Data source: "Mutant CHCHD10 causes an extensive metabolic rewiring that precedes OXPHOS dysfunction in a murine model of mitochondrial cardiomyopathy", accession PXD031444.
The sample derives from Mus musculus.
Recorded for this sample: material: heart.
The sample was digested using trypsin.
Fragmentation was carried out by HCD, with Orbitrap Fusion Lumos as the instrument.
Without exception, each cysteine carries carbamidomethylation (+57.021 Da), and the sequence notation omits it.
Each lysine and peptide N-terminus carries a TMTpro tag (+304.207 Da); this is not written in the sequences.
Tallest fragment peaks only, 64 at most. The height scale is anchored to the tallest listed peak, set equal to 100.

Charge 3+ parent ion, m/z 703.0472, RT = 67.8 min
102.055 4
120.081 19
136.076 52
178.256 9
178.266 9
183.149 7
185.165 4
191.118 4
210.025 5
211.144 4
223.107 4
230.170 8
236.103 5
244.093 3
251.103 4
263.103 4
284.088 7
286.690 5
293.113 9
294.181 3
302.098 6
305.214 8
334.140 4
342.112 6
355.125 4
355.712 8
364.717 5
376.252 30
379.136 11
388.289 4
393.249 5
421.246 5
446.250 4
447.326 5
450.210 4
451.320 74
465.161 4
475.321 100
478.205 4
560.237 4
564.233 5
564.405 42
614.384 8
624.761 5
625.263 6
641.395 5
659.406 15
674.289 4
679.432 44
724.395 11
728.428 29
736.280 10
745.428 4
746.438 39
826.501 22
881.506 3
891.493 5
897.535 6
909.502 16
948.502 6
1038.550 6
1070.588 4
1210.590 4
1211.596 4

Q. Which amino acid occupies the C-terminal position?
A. The residue is lysine (K).

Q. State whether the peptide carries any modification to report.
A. No reportable modification.

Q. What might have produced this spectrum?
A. AVPSSYEGDAFDLK
Reliability: 0.99

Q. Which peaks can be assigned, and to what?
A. 451.320 y1 | 564.405 y2 | 679.432 y3 | 826.501 y4 | 897.535 y5 | 376.252 b1 | 475.321 b2 | 659.406 b4 | 746.438 b5 | 909.502 b6 | 1038.550 b7 | 1210.590 b9 | 641.395 b4-H2O | 728.428 b5-H2O | 891.493 b6-H2O | 447.326 a2 | 881.506 a6 | 223.107 internal SY-CO | 244.093 internal GDA | 251.103 internal SY | 263.103 internal FD | 284.088 internal EGD-H2O | 293.113 internal YE | 302.098 internal EGD | 334.140 internal DAF | 465.161 internal YEGD | 564.233 internal PSSYE | 102.055 imm E | 120.081 imm F | 136.076 imm Y | 305.214 tag ion | 1211.596 b9 iso1

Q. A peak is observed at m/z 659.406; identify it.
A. That's b4 at m/z 659.406, in other words the first 4 residues (AVPS), charge 1+.